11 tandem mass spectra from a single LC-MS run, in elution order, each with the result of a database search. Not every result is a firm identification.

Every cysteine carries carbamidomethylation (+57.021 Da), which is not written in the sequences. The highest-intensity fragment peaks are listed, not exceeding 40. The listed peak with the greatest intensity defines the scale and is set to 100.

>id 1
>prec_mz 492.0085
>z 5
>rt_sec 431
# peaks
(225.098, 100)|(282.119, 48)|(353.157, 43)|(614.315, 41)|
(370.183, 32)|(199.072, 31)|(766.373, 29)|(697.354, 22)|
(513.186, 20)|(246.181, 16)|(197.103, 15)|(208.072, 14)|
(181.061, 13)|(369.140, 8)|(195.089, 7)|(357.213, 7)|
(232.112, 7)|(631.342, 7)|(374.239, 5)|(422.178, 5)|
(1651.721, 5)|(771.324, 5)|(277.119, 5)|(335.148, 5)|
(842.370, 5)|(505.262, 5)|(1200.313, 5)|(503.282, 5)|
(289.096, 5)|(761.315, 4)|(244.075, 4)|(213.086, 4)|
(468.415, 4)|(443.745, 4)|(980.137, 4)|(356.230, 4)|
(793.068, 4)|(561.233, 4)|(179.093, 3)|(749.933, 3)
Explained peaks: none made
Possible identities: none found

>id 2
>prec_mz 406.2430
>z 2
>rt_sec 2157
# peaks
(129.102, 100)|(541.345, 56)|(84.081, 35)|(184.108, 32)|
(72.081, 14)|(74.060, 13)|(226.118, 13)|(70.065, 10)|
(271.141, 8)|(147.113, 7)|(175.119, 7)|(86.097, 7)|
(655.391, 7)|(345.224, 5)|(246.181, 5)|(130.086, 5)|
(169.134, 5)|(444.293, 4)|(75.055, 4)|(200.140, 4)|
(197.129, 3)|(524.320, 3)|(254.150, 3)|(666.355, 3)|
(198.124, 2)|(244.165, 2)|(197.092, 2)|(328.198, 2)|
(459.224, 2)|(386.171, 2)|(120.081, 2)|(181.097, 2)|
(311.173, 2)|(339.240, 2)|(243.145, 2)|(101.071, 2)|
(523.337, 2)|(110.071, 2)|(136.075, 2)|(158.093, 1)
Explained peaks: none made
Possible identities: unidentified

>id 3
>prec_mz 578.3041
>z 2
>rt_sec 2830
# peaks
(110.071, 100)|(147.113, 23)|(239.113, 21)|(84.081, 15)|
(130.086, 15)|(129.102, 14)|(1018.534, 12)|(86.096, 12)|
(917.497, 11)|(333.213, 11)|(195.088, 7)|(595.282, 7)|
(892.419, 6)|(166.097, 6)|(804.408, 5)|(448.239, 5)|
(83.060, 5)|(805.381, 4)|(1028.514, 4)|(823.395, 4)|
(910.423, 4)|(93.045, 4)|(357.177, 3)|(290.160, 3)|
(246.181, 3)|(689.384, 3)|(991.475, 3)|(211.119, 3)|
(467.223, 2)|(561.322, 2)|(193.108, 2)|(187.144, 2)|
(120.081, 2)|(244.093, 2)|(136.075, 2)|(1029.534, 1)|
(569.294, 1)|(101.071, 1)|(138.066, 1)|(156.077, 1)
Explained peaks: 246.181 -> y2 +KV, 333.213 -> y3 +S, 561.322 -> y5 +DL, 1018.534 -> y9, 595.282 -> b5, 823.395 -> b7 +DL, 910.423 -> b8 +S, 805.381 -> b7-H2O, 892.419 -> b8-H2O, 569.294 -> precursor-H2O^2+, 84.081 -> imm K-NH3, 86.096 -> imm L/I, 110.071 -> imm H
Possible identities:
1) HDKVDDLSKV, unlikely
2) HDKVDDISKV, unlikely

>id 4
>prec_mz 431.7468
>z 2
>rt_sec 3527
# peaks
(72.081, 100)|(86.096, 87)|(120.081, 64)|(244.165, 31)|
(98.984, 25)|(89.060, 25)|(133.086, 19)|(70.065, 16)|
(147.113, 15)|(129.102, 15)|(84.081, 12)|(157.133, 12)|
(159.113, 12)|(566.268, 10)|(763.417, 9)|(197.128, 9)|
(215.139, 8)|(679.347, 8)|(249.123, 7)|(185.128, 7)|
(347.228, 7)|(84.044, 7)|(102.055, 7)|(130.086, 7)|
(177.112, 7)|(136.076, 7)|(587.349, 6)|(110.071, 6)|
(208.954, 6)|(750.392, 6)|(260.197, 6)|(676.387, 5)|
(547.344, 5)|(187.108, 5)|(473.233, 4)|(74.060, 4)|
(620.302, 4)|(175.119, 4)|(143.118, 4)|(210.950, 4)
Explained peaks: 147.113 -> y1 +K, 260.197 -> y2 +L, 347.228 -> y3 +S, 547.344 -> y5 +SL, 676.387 -> y6 +E, 763.417 -> y7 +S, 187.108 -> b2 +VS, 129.102 -> y1-H2O, 130.086 -> y1-NH3, 159.113 -> a2, 72.081 -> imm V, 84.044 -> imm E-H2O, 84.081 -> imm K-NH3, 86.096 -> imm L/I, 102.055 -> imm E
Possible identities:
1) VSESLSLK, probable
Formula: C37H67N9O14 | Calculated monoisotopic mass: 861.4807 Da | Precursor mass error: -2.0 ppm | Organism: Bos taurus

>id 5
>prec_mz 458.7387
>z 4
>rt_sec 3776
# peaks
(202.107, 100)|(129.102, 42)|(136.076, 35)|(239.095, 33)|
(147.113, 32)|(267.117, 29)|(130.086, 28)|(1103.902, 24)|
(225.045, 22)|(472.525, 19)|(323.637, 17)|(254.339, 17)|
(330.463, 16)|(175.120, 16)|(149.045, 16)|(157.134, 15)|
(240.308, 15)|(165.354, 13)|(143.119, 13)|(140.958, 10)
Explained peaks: none made
Possible identities: unidentified

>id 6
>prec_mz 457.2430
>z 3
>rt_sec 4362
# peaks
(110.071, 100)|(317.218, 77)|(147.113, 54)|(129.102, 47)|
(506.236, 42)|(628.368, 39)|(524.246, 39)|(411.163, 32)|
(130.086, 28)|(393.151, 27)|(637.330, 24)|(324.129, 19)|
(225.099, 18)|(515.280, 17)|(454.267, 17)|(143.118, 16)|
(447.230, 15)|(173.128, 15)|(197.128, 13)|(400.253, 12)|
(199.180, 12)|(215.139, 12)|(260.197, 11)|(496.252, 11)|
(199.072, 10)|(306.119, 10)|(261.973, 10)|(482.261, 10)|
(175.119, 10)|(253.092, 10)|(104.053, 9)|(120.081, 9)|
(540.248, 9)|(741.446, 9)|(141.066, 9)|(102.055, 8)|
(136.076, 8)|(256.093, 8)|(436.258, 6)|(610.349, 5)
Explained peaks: none made
Possible identities: unidentified

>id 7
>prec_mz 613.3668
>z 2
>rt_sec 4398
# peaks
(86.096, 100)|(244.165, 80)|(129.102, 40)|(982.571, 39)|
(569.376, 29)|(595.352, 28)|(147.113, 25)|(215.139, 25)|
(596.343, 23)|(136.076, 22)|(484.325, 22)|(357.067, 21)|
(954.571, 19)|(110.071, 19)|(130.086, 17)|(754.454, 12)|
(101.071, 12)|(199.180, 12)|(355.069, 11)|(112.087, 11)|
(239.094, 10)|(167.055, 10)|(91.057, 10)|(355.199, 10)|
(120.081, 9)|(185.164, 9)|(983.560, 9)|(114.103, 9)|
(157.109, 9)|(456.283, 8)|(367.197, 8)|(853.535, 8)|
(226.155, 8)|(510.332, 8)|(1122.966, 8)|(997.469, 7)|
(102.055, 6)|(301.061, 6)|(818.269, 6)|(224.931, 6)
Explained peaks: 147.113 -> y1 +K, 244.165 -> y2 +P, 754.454 -> b7, 853.535 -> b8 +V, 982.571 -> b9 +E, 129.102 -> y1-H2O, 130.086 -> y1-NH3, 226.155 -> y2-H2O, 355.199 -> y3-H2O, 954.571 -> a9, 86.096 -> imm L/I, 102.055 -> imm E, 112.087 -> imm R-NH3
Possible identities:
1) RNASILVVEPK, probable
Formula: C54H96N16O16 | Calculated monoisotopic mass: 1224.7190 Da | Precursor mass error: +0.0 ppm | Organism: Helicobacter pylori

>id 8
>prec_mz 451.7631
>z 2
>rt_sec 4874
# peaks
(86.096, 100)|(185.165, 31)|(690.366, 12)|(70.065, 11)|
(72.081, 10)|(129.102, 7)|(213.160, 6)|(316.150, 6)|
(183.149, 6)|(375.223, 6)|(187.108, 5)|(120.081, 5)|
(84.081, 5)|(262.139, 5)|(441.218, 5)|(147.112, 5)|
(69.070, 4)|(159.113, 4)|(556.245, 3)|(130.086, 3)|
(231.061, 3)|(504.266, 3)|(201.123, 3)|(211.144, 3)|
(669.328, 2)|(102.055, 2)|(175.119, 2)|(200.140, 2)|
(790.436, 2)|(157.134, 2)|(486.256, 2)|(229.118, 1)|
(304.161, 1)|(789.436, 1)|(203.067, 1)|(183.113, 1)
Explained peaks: 147.112 -> y1 +K, 262.139 -> y2 +D, 375.223 -> y3 +L, 504.266 -> y4 +E, 690.366 -> y6 +SV, 789.436 -> y7 +V, 213.160 -> b2 +IV, 129.102 -> y1-H2O, 130.086 -> y1-NH3, 486.256 -> y4-H2O, 185.165 -> a2, 159.113 -> int VS-CO, 187.108 -> int VS, 201.123 -> int VE-CO, 229.118 -> int VE, 316.150 -> int SVE, 72.081 -> imm V, 84.081 -> imm K-NH3, 86.096 -> imm L/I, 102.055 -> imm E
Possible identities:
1) IVSVELDK, probable
Formula: C40H71N9O14 | Calculated monoisotopic mass: 901.5120 Da | Precursor mass error: -0.4 ppm

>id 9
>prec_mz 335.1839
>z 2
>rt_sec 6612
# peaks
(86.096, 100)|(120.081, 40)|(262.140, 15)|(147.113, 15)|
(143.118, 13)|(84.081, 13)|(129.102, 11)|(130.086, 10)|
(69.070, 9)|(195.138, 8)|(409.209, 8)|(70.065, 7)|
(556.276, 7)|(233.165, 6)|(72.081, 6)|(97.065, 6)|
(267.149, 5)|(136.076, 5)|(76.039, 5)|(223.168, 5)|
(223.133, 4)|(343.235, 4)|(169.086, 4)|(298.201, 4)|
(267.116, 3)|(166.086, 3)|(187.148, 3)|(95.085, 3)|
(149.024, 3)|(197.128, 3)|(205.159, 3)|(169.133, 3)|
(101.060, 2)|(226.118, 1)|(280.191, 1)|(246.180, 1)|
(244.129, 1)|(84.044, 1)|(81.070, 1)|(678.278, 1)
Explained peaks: none made
Possible identities: unknown

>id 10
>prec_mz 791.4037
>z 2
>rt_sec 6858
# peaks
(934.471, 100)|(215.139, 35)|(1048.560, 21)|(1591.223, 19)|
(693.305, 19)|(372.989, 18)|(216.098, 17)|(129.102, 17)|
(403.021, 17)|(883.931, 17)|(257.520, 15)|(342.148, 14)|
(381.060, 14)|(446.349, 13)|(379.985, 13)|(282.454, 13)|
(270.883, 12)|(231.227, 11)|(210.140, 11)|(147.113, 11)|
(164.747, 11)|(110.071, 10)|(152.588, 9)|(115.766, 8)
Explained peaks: none made
Possible identities: none found

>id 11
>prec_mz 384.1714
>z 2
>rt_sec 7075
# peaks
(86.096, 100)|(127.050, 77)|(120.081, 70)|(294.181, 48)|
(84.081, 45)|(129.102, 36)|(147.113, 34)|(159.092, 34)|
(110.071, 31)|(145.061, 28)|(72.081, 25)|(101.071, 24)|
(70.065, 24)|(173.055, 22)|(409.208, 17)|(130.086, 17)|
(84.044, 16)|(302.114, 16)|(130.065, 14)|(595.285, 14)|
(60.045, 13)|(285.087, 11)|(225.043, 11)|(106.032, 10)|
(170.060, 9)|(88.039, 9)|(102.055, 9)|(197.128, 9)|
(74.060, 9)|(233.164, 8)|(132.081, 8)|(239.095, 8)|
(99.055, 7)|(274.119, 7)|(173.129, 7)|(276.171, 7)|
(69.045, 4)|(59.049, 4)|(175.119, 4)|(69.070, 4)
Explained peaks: none made
Possible identities: unknown

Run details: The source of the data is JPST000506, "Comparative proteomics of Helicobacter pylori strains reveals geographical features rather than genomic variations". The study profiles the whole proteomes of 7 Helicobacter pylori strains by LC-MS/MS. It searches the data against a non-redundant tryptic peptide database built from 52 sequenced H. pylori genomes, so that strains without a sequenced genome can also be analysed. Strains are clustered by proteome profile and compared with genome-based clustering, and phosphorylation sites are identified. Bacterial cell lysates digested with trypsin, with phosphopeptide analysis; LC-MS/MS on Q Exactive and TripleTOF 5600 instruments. Protease used: trypsin.